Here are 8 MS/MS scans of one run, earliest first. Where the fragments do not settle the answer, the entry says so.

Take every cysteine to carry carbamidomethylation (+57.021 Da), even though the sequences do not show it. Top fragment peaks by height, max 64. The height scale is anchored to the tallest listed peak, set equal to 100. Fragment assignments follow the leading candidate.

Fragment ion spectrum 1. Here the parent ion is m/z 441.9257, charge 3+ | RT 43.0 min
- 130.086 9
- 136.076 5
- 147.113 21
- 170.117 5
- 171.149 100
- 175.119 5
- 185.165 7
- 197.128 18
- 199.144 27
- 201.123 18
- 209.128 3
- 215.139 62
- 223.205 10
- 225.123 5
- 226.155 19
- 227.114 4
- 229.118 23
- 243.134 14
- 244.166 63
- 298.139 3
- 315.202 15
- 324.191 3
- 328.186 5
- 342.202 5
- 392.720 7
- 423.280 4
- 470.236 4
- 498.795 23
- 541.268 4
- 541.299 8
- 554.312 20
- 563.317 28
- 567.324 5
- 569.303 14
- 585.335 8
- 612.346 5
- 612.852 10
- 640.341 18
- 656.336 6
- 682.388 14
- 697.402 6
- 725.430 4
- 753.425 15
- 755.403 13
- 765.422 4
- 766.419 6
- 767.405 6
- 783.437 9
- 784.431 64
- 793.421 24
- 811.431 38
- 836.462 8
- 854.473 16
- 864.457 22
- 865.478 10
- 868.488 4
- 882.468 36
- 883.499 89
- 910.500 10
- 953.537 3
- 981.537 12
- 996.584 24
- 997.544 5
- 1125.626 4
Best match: no reliable match

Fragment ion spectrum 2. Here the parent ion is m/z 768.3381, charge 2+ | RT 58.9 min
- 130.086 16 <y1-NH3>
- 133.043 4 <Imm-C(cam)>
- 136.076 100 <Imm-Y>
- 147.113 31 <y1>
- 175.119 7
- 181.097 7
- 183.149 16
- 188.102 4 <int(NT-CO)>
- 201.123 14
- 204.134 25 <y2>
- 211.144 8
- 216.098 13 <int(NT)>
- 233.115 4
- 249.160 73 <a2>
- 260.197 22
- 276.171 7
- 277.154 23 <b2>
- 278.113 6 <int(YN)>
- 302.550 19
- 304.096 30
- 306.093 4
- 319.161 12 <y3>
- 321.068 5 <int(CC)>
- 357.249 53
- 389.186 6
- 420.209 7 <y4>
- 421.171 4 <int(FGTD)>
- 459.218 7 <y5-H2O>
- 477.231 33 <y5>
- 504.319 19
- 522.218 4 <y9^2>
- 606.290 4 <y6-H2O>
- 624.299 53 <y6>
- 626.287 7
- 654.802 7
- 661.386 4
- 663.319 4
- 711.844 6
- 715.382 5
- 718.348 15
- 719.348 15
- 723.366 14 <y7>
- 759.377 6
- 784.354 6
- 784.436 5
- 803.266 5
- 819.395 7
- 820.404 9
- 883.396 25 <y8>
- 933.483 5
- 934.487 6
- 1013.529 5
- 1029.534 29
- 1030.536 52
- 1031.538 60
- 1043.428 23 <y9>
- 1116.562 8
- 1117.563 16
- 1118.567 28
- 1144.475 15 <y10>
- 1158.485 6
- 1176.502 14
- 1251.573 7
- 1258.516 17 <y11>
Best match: LYNTCCVFGTDGK picked at isotope +1
Probability correct: 99%
Other possibilities: none

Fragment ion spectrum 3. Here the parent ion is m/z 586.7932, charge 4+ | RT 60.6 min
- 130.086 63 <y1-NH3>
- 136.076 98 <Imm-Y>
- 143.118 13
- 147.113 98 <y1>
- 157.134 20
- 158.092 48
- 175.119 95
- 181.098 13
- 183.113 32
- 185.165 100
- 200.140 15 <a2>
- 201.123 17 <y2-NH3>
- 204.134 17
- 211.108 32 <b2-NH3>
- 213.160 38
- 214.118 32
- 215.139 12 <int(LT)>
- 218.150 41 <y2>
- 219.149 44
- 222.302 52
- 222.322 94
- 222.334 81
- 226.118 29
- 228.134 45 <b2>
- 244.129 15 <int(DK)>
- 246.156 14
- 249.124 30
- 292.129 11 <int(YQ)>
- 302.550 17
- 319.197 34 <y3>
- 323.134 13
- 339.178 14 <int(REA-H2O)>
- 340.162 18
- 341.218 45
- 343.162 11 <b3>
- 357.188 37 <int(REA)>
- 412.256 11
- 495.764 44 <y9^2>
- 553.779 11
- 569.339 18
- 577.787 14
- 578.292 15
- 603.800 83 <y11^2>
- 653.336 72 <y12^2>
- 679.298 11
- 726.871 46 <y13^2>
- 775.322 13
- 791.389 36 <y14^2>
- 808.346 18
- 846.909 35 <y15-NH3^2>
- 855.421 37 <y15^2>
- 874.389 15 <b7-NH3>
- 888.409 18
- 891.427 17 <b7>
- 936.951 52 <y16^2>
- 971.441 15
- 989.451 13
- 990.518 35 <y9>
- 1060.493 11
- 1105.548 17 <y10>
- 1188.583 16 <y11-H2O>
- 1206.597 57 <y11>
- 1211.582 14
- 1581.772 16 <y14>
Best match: LNDKYQEFVTDSDREALTAK picked at isotope +1
Probability correct: 99%
Other possibilities: none

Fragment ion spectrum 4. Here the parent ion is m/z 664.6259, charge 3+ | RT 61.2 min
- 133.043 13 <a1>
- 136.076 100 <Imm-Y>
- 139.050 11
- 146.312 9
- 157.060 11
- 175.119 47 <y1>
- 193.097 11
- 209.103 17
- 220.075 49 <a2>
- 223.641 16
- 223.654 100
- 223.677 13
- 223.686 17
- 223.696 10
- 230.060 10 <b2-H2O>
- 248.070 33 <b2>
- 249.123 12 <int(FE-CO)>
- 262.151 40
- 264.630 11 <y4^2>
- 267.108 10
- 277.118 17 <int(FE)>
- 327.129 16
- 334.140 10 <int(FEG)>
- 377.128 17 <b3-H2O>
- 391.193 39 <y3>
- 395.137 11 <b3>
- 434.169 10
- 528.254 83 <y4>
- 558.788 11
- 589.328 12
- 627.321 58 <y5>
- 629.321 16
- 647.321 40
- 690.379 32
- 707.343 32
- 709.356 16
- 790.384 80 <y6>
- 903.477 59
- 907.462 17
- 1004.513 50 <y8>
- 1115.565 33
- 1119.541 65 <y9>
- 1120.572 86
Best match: CSFEGYQDTLYVHSER picked at isotope +1
Probability correct: 99%
Other possibilities: none

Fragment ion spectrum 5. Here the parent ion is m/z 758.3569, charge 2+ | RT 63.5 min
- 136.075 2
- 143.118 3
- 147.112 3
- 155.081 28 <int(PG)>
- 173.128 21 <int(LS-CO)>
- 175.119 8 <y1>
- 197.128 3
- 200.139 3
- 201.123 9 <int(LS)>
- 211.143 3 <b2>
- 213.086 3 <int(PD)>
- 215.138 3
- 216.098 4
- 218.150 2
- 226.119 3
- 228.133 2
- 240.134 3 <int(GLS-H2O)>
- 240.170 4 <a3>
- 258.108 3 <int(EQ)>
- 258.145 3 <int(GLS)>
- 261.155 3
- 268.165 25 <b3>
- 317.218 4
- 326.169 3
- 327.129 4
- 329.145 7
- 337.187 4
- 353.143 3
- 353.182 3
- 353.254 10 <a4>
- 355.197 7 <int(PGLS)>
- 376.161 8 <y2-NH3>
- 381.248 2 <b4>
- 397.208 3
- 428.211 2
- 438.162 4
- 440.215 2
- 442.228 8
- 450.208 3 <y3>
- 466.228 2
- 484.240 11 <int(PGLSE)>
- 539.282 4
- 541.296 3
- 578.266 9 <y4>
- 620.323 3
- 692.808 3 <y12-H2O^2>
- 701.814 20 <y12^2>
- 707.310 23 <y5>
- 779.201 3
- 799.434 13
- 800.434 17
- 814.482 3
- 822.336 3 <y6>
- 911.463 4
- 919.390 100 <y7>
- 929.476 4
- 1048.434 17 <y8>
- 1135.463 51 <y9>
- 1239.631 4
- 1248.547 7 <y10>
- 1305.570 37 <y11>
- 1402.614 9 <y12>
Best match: IPGLSEPDEQGW[Dioxidation]R
Probability correct: 90%
Other possibilities: none

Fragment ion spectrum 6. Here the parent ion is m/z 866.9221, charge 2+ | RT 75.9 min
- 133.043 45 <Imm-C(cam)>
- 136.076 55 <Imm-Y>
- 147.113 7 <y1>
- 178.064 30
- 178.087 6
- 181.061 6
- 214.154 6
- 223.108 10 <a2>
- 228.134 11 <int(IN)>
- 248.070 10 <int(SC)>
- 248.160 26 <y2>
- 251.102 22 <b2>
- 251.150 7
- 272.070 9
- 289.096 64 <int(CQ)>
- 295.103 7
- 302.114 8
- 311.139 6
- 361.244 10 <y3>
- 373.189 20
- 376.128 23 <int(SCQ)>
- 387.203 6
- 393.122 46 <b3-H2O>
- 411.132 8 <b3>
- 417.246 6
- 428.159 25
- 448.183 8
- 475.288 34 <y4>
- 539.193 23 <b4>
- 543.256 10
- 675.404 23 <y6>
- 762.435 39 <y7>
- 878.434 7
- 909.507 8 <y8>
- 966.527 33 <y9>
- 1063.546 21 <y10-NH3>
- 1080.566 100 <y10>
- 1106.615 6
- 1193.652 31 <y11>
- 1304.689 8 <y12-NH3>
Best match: YSCQINGFSSLNLTK picked at isotope +1
Probability correct: 99%
Other possibilities: none

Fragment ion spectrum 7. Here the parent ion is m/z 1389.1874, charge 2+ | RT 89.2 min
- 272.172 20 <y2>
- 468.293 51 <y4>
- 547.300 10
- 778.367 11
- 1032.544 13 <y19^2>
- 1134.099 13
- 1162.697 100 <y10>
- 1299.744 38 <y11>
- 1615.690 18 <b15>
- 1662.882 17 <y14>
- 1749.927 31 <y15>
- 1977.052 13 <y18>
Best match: GCFFTTSGGLSSFEHPLNELKPVPR
Probability correct: 90%
Other possibilities: none

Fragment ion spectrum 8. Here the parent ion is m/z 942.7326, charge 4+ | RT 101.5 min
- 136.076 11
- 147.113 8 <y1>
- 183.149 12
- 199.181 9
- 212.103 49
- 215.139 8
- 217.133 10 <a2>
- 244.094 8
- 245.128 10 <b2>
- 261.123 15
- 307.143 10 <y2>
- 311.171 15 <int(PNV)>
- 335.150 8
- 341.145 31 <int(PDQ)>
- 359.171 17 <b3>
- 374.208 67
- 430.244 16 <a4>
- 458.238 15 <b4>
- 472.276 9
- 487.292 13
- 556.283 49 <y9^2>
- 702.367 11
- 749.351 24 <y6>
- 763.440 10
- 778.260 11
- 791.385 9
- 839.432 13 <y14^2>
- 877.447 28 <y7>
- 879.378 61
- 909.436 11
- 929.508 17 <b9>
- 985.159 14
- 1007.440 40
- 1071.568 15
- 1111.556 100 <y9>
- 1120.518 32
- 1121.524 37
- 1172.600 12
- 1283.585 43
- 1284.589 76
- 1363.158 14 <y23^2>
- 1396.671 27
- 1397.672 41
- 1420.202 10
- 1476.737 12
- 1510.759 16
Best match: FPNVSASILIDQGEDDKFLPDQLLPHKLEEACK picked at isotope +1
Probability correct: 90%
Other possibilities: none

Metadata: Sample source (organism): Cajanus cajan. Recorded for this sample: material: leaf. The proteins had been digested by trypsin. Which instrument? Q Exactive HF.